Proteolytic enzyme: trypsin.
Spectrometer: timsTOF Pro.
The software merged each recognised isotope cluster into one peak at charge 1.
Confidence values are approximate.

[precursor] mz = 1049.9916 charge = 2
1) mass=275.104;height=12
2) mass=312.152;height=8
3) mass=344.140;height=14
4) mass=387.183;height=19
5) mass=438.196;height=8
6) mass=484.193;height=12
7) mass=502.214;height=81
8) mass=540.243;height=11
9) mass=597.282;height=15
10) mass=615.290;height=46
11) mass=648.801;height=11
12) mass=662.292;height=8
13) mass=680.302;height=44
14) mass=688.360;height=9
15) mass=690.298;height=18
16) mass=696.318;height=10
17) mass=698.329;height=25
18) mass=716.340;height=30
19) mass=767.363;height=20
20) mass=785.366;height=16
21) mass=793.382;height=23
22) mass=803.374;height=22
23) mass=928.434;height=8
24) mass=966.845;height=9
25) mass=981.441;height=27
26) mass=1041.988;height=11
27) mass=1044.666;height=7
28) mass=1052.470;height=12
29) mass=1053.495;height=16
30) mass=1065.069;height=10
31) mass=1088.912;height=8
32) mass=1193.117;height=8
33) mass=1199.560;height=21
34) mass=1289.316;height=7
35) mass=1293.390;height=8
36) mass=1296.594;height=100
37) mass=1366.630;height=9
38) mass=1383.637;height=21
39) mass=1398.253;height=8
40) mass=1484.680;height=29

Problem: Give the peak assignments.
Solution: 680.30: y6, 793.38: y7, 981.44: y9, 1052.47: y10, 1199.56: y11, 1296.59: y12, 648.80: y12++, 1383.64: y13, 1484.68: y14, 387.18: b4, 502.21: b5, 615.29: b6, 716.34: b7, 803.37: b8, 662.29: y6-H2O, 1366.63: y13-NH3, 484.19: b5-H2O, 597.28: b6-H2O, 698.33: b7-H2O, 785.37: b8-H2O

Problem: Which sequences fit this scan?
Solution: SADLDITSPFAGMLFGGEDR (confidence 99%)

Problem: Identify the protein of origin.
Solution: Centrosome and spindle pole associated protein 1 (Cspp1, B2RX88), residues 340 to 359.

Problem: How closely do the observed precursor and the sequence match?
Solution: Theory gives m/z 1049.9911; the error is then +0.4 ppm.

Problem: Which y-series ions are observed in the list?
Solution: y6, y7, y9, y10, y11, y12, y13 and y14.